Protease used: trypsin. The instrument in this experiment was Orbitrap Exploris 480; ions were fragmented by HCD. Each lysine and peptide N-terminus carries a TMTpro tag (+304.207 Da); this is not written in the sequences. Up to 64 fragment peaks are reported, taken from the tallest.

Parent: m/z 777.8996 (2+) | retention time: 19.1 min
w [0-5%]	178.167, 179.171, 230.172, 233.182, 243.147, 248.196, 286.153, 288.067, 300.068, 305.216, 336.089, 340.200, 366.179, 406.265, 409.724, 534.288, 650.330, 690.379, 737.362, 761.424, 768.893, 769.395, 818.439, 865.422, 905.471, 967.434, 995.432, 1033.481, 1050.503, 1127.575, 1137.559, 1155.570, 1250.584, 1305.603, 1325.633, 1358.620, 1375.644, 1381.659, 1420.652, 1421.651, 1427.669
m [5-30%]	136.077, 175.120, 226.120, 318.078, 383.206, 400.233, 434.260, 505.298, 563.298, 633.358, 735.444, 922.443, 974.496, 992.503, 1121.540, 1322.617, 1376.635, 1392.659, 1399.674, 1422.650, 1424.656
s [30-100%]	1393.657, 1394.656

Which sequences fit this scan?
EAQGQSSYPQR
ID confidence: confident, 99%
Other candidates: nothing close

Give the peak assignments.
136.077 immonium Y
175.120 y1
286.153 y2-NH3
305.216 intact tag
383.206 y3-NH3
400.233 y3
406.265 a1
434.260 b1
505.298 b2
563.298 y4
633.358 b3
650.330 y5
690.379 b4
737.362 y6
768.893 precursor-H2O^2
769.395 precursor-H2O^2+i
818.439 b5
865.422 y7
905.471 b6
922.443 y8
974.496 b7-H2O
992.503 b7
1033.481 y9-NH3
1050.503 y9
1121.540 y10
1127.575 a8
1137.559 b8-H2O
1155.570 b8

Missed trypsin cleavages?
No.